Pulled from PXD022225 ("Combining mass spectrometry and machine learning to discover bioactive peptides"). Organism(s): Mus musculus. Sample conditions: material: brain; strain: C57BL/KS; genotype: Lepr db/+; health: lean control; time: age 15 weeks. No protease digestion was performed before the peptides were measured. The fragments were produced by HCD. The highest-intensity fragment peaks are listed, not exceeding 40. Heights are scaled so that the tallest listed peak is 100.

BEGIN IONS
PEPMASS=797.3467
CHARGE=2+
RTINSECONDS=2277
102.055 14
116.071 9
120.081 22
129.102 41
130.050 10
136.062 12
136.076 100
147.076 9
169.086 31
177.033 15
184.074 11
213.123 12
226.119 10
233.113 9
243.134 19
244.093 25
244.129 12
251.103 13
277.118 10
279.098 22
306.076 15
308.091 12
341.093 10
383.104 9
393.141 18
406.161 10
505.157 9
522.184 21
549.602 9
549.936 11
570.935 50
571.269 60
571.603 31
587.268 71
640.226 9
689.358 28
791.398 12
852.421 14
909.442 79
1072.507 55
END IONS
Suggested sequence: YDNEYGYSNRVVD (prob. 99%)
Modifications: none | Formula: C69H96N18O26 | Calculated mass: 1592.6743 Da | Precursor error: +2.8 ppm | Share of listed intensity explained: 41% | Neutral mass: 1592.679 Da | Order not shown by the fragments: Y1-D2, S8-V11, V12-D13
Fragment matches: 233.113 = y2; 689.358 = y6; 852.421 = y7; 909.442 = y8; 1072.507 = y9; 279.098 = b2; 393.141 = b3; 522.184 = b4; 505.157 = b4-NH3; 251.103 = a2; 102.055 = immonium E; 136.076 = immonium Y